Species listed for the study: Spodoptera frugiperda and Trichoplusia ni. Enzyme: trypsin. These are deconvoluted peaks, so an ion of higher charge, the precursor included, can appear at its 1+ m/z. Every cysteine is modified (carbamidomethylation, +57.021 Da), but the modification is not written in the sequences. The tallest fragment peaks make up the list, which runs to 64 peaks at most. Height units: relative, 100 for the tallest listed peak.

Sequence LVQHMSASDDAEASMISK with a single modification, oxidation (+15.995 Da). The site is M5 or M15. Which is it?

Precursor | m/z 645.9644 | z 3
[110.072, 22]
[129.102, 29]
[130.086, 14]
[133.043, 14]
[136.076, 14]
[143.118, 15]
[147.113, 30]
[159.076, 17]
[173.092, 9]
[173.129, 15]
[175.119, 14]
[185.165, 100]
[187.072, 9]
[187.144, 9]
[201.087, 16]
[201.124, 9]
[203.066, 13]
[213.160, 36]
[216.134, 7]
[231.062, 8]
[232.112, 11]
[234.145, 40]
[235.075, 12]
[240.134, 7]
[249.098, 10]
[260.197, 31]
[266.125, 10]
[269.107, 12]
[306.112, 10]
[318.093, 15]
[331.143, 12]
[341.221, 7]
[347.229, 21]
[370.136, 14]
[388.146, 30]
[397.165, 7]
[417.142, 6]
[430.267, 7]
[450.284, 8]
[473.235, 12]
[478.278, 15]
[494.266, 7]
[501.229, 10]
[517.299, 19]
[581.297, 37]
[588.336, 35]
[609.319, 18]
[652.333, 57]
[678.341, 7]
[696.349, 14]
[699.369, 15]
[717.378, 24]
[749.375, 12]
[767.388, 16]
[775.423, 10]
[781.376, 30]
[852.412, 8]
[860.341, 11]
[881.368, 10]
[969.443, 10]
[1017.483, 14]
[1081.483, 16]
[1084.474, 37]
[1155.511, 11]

y5 at 581.297, y6 at 652.333 and b10 at 1084.474 can be explained by M15 but not by M5. M15 carries the modification: LVQHMSASDDAEASM[Oxidation]ISK.

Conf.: confident
Matched peaks: y1 = 147.113, y2 = 234.145, y3 = 347.229, y4 = 494.266, y5 = 581.297, y6 = 652.333, y7 = 781.376, y8 = 852.412, b2 = 213.160, b3 = 341.221, b4 = 478.278, b5 = 609.319, b6 = 696.349, b7 = 767.388, b9 = 969.443, b10 = 1084.474, b11 = 1155.511, y1-H2O = 129.102, y1-NH3 = 130.086, y2-H2O = 216.134, y4-CH4SO = 430.267, y5-CH4SO = 517.299, y6-CH4SO = 588.336, y7-CH4SO = 717.378, b6-H2O = 678.341, b7-H2O = 749.375, a2 = 185.165, a4 = 450.284, SA internal = 159.076, AE-CO internal = 173.092, IS-CO internal = 173.129, DA internal = 187.072, AE internal = 201.087, IS internal = 201.124, SD internal = 203.066, DD internal = 231.062, SM[Oxidation] internal = 235.075, QH internal = 266.125, HM internal = 269.107, ASM[Oxidation] internal = 306.112, SDD internal = 318.093, QHM internal = 397.165, immonium H = 110.072